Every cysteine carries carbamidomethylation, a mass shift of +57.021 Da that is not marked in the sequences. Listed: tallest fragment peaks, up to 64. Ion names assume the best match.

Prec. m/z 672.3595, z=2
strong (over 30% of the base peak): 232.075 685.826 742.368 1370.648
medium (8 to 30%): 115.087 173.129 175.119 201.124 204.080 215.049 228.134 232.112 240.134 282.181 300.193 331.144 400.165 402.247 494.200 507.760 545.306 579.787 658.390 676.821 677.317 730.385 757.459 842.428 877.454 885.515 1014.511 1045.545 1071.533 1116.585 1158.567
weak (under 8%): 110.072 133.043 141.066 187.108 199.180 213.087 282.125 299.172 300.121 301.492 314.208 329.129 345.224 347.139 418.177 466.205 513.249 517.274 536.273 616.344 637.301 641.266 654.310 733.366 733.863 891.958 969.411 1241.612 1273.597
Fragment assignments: immonium C(cam) (133.04), y1 (175.12), b2 (228.13), b3 (299.17), y3 (345.22), y5 (545.31), y6 (658.39), y7 (757.46), y8 (885.52), y9 (1045.55), y10 (1116.59)
First choice: INACQVIAEAVR
Probability: 0.90
Molecular formula: C56H98N18O18S | Error: +1.3 ppm | Matched intensity: 12% | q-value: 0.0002 | Protein: T-complex protein 1 subunit eta (CCT7, Q5ZJK8) | Protein positions: 26-37 | Taxon: Gallus gallus

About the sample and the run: The sample: organism: Gallus gallus; fraction: high-pH fraction 7. Enzymatic digestion was performed using trypsin. The mass spectrometer used was Q Exactive, with HCD as the fragmentation method.